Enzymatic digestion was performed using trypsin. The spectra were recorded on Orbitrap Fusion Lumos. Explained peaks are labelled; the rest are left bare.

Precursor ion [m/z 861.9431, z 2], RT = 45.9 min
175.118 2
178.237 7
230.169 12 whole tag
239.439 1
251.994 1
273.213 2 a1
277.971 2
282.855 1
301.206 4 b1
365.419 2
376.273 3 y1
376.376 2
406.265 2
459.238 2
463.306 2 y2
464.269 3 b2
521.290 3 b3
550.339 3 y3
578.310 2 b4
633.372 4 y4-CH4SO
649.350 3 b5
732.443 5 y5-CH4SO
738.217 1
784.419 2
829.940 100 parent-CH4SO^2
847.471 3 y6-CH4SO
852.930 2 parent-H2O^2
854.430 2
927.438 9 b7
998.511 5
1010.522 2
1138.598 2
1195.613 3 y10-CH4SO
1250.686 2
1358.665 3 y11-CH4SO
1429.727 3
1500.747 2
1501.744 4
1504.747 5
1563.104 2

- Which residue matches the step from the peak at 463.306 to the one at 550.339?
  Gap 87.033: serine (S), residue mass 87.032.

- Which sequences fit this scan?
  [TMT6plex]-AYGGAYDVM[Oxidation]SSK[TMT6plex] (very high)